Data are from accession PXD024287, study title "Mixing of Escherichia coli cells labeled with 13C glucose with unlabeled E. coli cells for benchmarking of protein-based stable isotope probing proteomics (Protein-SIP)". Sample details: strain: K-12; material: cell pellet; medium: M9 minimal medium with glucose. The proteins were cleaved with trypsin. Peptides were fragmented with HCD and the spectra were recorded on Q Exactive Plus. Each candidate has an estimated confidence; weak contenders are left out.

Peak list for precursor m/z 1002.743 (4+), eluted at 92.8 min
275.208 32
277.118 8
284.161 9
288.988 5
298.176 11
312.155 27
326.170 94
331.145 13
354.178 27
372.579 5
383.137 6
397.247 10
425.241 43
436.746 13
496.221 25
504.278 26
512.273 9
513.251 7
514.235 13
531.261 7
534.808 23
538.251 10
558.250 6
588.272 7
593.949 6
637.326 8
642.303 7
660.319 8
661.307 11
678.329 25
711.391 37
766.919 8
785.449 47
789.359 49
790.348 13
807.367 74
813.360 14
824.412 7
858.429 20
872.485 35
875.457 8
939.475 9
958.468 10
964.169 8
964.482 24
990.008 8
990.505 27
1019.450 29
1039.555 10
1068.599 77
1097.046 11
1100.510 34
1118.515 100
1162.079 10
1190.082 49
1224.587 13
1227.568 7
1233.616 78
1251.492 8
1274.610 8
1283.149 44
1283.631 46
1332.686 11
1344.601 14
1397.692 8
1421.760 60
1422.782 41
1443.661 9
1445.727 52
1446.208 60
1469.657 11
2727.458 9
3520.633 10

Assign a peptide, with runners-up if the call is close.
QMASLFEPDVPEVVSGEDVTQAEQPQQPVSPAINDKK (99%)

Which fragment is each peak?
275.21: y2
277.12: internal FE
284.16: internal PVS
312.16: internal PDV
326.17: internal VPE
331.15: b3
354.18: internal QPQ
425.24: internal VPEV
436.75: y8++
504.28: y4
512.27: internal PEVVS
513.25: b5-H2O
514.24: b5-NH3
531.26: b5
534.81: y10++
538.25: internal PDVPE
660.32: b6-H2O
661.31: b6-NH3
678.33: b6
711.39: y13++
766.92: y14-NH3++
785.45: y7
789.36: b7-H2O
790.35: b7-NH3
807.37: b7
872.49: y8
875.46: y16++
939.48: y17++
964.17: y27+++
990.01: y18++
1019.45: b9
1039.56: y19++
1068.60: y10
1097.05: y20++
1100.51: b10-H2O
1118.52: b10
1190.08: y22++
1224.59: y23-H2O++
1233.62: y23++
1274.61: y24-NH3++
1283.15: y24++
1332.69: y25++
1344.60: b12
1421.76: y13
1443.66: b13
1445.73: y27++

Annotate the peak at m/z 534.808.
Assignment for m/z 534.808: y10++, i.e. the last 10 residues (PVSPAINDKK), charge 2+.

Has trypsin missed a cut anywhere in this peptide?
Missed cleavage count: 1; located after K36.